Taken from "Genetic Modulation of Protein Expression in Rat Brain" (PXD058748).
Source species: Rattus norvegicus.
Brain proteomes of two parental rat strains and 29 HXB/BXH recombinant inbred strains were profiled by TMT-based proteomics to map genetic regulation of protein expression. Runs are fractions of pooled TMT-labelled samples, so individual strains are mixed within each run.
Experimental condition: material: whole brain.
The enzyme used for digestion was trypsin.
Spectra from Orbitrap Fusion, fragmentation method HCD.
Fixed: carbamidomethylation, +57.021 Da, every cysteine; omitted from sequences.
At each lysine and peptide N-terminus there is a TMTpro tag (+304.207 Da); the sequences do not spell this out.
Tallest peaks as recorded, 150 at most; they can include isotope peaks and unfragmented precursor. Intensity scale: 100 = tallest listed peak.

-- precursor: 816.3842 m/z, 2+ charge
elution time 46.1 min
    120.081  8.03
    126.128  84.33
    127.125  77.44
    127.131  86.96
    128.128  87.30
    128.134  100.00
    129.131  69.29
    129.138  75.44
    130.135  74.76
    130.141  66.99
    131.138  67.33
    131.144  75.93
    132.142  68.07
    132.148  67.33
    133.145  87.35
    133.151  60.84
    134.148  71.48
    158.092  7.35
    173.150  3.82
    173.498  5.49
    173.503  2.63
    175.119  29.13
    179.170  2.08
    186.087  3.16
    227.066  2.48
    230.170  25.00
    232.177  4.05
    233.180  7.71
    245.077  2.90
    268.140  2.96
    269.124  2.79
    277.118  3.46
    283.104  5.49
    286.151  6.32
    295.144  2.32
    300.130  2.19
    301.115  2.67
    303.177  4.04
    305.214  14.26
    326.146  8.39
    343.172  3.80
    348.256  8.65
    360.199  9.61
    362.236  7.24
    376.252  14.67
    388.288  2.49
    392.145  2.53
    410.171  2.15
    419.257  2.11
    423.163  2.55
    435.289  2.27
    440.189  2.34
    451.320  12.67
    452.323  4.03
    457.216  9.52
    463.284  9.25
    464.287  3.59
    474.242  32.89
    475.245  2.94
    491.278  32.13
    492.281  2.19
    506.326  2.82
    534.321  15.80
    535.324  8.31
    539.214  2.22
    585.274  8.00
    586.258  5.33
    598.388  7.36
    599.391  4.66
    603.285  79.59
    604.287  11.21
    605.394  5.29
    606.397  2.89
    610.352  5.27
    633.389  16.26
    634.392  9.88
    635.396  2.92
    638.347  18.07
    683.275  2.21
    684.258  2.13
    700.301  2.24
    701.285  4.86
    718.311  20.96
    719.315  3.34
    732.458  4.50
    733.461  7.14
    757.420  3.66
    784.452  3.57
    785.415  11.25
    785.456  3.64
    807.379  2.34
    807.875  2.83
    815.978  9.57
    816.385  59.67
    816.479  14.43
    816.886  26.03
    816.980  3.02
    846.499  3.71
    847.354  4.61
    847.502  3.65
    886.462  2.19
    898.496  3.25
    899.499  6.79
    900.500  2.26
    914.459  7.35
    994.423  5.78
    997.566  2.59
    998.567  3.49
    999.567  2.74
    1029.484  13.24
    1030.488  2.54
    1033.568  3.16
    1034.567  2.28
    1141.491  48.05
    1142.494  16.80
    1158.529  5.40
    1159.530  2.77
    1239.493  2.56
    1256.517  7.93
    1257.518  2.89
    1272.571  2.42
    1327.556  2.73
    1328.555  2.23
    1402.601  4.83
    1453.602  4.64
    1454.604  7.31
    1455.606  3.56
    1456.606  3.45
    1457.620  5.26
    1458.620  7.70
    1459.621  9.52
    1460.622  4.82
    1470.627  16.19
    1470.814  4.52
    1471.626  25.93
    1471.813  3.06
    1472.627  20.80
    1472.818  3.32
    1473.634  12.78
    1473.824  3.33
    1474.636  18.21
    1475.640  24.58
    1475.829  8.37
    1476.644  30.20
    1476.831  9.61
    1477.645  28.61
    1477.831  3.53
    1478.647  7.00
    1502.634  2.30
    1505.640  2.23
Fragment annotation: 175.12: y1 +R, 303.18: y2 +Q, 360.20: y3 +G, 474.24: y4 +N, 603.29: y5 +E, 718.31: y6 +D, 847.35: y7 +E, 994.42: y8 +F, 1141.49: y9 +F, 1256.52: y10 +D, 376.25: b1 +A, 491.28: b2 +D, 638.35: b3 +F, 785.42: b4 +F, 914.46: b5 +E, 1029.48: b6 +D, 1158.53: b7 +E, 1272.57: b8 +N, 158.09: y1-NH3, 286.15: y2-NH3, 343.17: y3-NH3, 457.22: y4-NH3, 585.27: y5-H2O, 586.26: y5-NH3, 700.30: y6-H2O, 701.29: y6-NH3, 1239.49: y10-NH3, 348.26: a1, 463.28: a2, 610.35: a3, 757.42: a4, 886.46: a5, 807.38: p-H2O^2, 807.88: p-NH3^2, 816.39: p^2, 186.09: GQ internal, 227.07: ED-H2O internal, 245.08: ED internal, 277.12: FE internal, 283.10: ENG-H2O internal, 295.14: FF internal, 300.13: NGQ internal, 301.12: ENG internal, 392.15: FED internal, 410.17: DFF internal, 539.21: DFFE internal, 120.08: imm F, 305.21: intact tag, 126.13: tag reporter, 127.13: tag reporter, 127.13: tag reporter, 128.13: tag reporter, 128.13: tag reporter, 129.13: tag reporter, 129.14: tag reporter, 130.14: tag reporter, 130.14: tag reporter, 131.14: tag reporter, 131.14: tag reporter, 132.14: tag reporter, 132.15: tag reporter, 133.15: tag reporter, 133.15: tag reporter, 134.15: tag reporter, 464.29: a2 isotope, 475.25: y4 isotope, 492.28: b2 isotope, 604.29: y5 isotope, 719.32: y6 isotope, 816.89: p^2 isotope, 1030.49: b6 isotope, 1142.49: y9 isotope, 1159.53: b7 isotope, 1257.52: y10 isotope
Peptide: ADFFEDENGQR (99%)
Modified residues: only the fixed ones
Precursor mass error: -0.6 ppm
Matched intensity: 77%
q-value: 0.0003
Source protein: Fatty acid CoA ligase Acsl3 (Acsl3, Q63151)
Species: Rattus norvegicus
Residues whose order the peaks leave open: none
Likely co-fragmented peptide: GTAVVNGEFK/2 at m/z 815.48, with 451.32: y1, 534.32: b3, 598.39: y2, 633.39: b4, 732.46: b5, 784.45: y4, 846.50: b6, 898.50: y5, 997.57: y6